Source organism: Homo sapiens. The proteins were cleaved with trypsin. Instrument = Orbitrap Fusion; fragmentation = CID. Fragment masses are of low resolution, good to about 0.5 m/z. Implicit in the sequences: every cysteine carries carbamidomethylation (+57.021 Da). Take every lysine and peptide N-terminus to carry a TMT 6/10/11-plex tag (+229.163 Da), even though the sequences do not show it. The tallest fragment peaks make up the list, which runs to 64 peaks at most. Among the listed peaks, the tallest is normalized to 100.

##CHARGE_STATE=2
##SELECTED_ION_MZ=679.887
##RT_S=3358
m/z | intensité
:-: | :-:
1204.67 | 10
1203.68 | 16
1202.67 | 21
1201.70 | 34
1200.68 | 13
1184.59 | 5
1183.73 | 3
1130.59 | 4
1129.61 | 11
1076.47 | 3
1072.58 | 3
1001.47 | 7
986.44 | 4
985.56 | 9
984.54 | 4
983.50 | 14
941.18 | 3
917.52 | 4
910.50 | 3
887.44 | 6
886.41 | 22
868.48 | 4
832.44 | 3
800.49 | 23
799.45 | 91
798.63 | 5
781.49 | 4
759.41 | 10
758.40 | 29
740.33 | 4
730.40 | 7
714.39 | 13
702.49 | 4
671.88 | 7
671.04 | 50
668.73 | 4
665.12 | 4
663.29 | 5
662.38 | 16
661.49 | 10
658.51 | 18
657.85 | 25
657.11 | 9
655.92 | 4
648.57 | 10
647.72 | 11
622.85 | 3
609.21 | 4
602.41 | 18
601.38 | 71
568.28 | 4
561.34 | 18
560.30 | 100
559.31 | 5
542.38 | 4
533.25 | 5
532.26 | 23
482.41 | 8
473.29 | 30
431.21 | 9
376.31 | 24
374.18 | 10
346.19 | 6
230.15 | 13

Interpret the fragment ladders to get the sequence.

Taking the precursor at m/z 679.887 with its charge of 2+, we get a neutral mass of 1357.759 Da.

In the y series, reading runs from the C-terminus and begins at water plus a proton (19.018):
y1 376.31: +357.29 = K(+229.16)
y3 601.38: +225.07 = perhaps P + Q (order unknown)
y4 702.49: +101.11 = T
y5 799.45: +96.96 = P
y 985.56: +186.11 = perhaps W, or A + D, or E + G, or S + V (order unknown)
y 1072.58: +87.02 = S
From the last y ion to the intact peptide (MH+): 286.19 = G with the terminal +229.16

With a proton (1.007) as the starting point, the b ladder from the N-terminus reads:
b2 374.18: +373.17 = perhaps G + S, after taking off the terminal +229.16 (order unknown)
b3 431.21: +57.03 = G
b4 560.30: +129.09 = E
b6 758.40: +198.10 = perhaps P + T, or V + V (order unknown)
b8 983.50: +225.10 = perhaps P + Q (order unknown)
Beyond the last b ion, up to the whole peptide (MH+, less water): 357.26 = K(+229.16)

What the steps support is GSGEPT{225.10}K; they leave the rest open.

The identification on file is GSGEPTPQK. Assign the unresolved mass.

PQ weighs 225.111, for the gap of 225.10.
The peptide's calculated mass is 1357.761 Da.

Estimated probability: 0.99
Annotated peaks: 346.19 is a2+, 374.18 is b2+, 376.31 is y1+, 431.21 is b3+, 532.26 is a4+, 542.38 is b4-H2O+, 560.30 is b4+, 561.34 is b4+ isotope, 601.38 is y3+, 602.41 is y3+ isotope, 671.04 is precursor-H2O++, 702.49 is y4+, 730.40 is a6+, 740.33 is b6-H2O+, 758.40 is b6+, 759.41 is b6+ isotope, 781.49 is y5-H2O+, 799.45 is y5+, 800.49 is y5+ isotope, 910.50 is y6-H2O+, 983.50 is b8+, 984.54 is b8+ isotope, 985.56 is y7+, 986.44 is y7+ isotope, 1072.58 is y8+